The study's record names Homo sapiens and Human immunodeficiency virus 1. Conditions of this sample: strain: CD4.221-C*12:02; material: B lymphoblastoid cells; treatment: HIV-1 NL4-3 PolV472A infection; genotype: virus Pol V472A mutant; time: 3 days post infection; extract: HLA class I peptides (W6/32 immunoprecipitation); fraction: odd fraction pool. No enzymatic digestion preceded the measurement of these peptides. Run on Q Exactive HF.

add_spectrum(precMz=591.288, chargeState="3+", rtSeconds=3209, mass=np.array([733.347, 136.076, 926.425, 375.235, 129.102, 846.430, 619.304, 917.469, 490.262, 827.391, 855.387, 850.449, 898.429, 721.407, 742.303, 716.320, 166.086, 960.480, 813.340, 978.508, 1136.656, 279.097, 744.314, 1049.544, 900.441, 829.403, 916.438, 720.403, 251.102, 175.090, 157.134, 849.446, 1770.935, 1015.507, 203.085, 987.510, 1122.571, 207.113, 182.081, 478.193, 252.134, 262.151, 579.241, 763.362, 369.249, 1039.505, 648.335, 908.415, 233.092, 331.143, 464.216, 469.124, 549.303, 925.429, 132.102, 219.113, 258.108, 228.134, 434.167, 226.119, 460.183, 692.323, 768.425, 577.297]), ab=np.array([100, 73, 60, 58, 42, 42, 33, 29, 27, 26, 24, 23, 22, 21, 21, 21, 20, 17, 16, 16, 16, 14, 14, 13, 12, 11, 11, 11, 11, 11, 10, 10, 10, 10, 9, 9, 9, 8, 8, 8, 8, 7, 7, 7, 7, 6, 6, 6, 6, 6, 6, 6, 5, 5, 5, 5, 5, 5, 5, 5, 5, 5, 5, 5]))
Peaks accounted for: {"262.151": "y2", "375.235": "y3", "490.262": "y4", "619.304": "y5", "733.347": "y6", "846.430": "y7", "917.469": "y8", "279.097": "b2", "464.216": "b4", "579.241": "b5", "742.303": "b6", "855.387": "b7", "926.425": "b8", "1039.505": "b9", "716.320": "y6-NH3", "829.403": "y7-NH3", "900.441": "y8-NH3", "908.415": "b8-H2O", "251.102": "a2", "827.391": "a7", "898.429": "a8", "228.134": "int LN", "136.076": "Y immonium"}
Potential peptides: {"YDGKDYIALNEDLRS": "50%", "YDGKDYLALNEDLRS": "50%"}
Neutral mass: 1770.842 Da